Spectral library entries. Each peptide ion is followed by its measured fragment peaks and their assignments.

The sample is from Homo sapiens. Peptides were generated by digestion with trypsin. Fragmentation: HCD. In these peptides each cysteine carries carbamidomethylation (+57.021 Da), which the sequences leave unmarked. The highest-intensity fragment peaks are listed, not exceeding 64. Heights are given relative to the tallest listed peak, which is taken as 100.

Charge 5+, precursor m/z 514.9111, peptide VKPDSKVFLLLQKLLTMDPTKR
120.082	6	imm. F
129.103	100	?
175.120	7	y1+
183.151	4	?
199.182	5	internal LL-CO
213.088	5	internal PD
216.136	4	internal SK
227.177	4	internal LL
228.172	8	b2+
233.166	4	internal FL-CO
240.135	3	?
242.153	4	internal LQ
251.163	38	y4++
261.161	4	internal FL
303.216	3	y2+
380.227	8	?
394.224	3	?
404.264	9	y3+
424.721	5	y7++
428.213	5	?
436.769	4	?
440.254	4	b4+
481.264	6	y8++
483.336	3	internal LLQK
501.318	40	y4+
509.276	4	b5-H2O+
519.985	3	?
527.281	5	b5+
533.574	4	?
533.828	3	?
537.807	5	y9++
582.095	3	?
582.343	5	?
582.593	4	?
586.597	22	?
586.847	34	?
587.098	27	?
596.420	3	?
601.854	9	y10++
606.363	3	y15+++
606.699	4	y15+++ 13C
616.345	9	y5+
656.878	3	y11-H2O++
657.376	5	y11-NH3++
665.884	6	y11++
674.352	3	internal PDSKVF
711.436	3	?
722.427	11	y12++
747.386	7	y6+
778.970	8	y13++
779.471	9	y13++ 13C
787.440	7	?
830.446	3	?
835.512	4	y14++
836.011	5	y14++ 13C
848.435	12	y7+
900.526	9	y15-NH3++
909.547	3	?
922.035	4	?
943.527	3	?
961.519	8	y8+
1013.612	4	?
1074.609	5	y9+
1141.669	3	?
Chance of being right: 0.99

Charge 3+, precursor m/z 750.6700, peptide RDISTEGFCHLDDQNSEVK
110.072	100	imm. H
120.081	60	imm. F
129.103	63	y1-H2O+
130.087	37	y1-NH3+
133.044	36	imm. C(cam)
136.076	9	?
147.113	66	y1+
157.097	9	?
165.102	16	?
169.060	6	?
175.120	25	?
185.093	9	?
186.088	6	?
200.104	18	?
202.083	7	internal NS
217.082	7	internal SE
226.119	9	?
226.155	36	?
228.172	7	y2-H2O+
231.098	29	internal TE
246.181	65	y2+
256.015	28	?
272.135	9	b2+
276.135	28	?
338.184	9	?
357.250	20	?
405.215	7	?
419.189	16	?
422.245	7	?
456.248	21	?
462.258	7	y4+
490.143	9	?
508.089	20	?
532.266	15	?
576.299	8	y5+
602.291	9	?
631.340	14	?
702.343	33	b6+
704.358	24	y6+
733.384	7	?
746.421	46	?
759.377	51	b7+
819.389	20	y7+
860.411	8	?
878.437	9	a8+
895.410	15	?
906.439	44	b8+
934.420	70	y8+
938.909	8	?
947.435	32	?
975.452	15	?
986.527	7	?
1002.922	8	b17++
1024.462	20	?
1038.472	21	a9+
1047.492	43	y9+
1060.548	19	?
1066.465	53	b9+
1073.561	15	?
1161.515	8	?
1174.513	6	?
1184.558	25	y10+
1187.604	18	?
1316.612	8	b11+
Chance of being right: 0.90

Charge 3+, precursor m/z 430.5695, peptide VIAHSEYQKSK
101.072	7	imm. Q
102.056	11	imm. E
110.072	47	imm. H
129.067	5	?
129.103	100	y1-H2O+
130.087	57	y1-NH3+
136.077	18	imm. Y
144.067	4	?
147.114	65	y1+
157.134	16	internal IA-CO
159.114	4	?
166.062	6	?
173.130	4	?
175.120	5	?
181.110	12	internal AH-CO
183.150	6	?
185.129	18	internal IA
185.166	59	a2+
187.145	6	?
189.087	4	internal SE-CO
192.078	17	?
201.125	4	?
209.104	58	internal AH
213.161	7	b2+
215.141	4	?
216.134	4	y2-H2O+
217.083	5	internal SE
234.146	24	y2+
240.135	14	?
244.166	4	?
246.182	22	?
260.197	11	?
296.136	5	internal AHS
322.188	7	internal IAH
334.161	4	?
341.147	4	?
342.197	13	?
358.679	6	?
362.240	5	y3+
385.219	7	?
386.331	4	?
421.736	7	?
473.268	4	?
489.282	15	?
494.749	6	y8-H2O++
495.248	17	?
503.755	36	y8++
515.587	4	?
521.759	16	?
522.248	4	?
530.267	14	y9-H2O++
539.274	44	y9++
546.323	6	?
572.317	5	?
582.300	4	?
595.818	27	y10++
600.313	45	?
653.364	12	y5+
685.401	16	?
713.391	5	?
714.392	12	?
743.713	3	?
782.410	6	y6+
869.440	42	y7+
Chance of being right: 0.99